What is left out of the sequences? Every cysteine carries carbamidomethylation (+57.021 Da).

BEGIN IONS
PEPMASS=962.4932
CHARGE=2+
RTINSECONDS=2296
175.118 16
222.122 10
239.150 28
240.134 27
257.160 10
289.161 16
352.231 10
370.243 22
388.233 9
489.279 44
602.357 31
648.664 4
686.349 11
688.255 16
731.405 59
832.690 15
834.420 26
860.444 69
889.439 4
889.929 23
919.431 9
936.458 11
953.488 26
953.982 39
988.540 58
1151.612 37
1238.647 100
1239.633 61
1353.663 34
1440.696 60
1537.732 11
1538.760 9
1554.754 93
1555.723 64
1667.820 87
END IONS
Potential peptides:
  KQLNSDSYKEELTVNR - confident
Molecular formula: C81H134N24O30
Calculated mass: 1922.9698 Da
Mass error: +1.1 ppm
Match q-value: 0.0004
Observed mass: 1922.972 Da
Order taken from the database: K1-Q2
Assignments: 175.118 y1, 289.161 y2, 388.233 y3, 489.279 y4, 602.357 y5, 731.405 y6, 860.444 y7, 988.540 y8, 1151.612 y9, 1238.647 y10, 1353.663 y11, 1440.696 y12, 1554.754 y13, 1667.820 y14, 834.420 y14(2+), 257.160 b2, 370.243 b3, 686.349 b6, 936.458 b8, 1537.732 y13-NH3, 889.439 y15-H2O(2+), 889.929 y15-NH3(2+), 239.150 b2-H2O, 240.134 b2-NH3, 352.231 b3-H2O, 919.431 b8-NH3, 953.488 precursor-H2O(2+), 953.982 precursor-NH3(2+)

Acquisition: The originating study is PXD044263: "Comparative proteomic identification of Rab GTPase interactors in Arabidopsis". In terms of species, the sample is from Arabidopsis thaliana. Digestion of the proteins employed trypsin. The mass spectrometer used for acquisition was Q Exactive.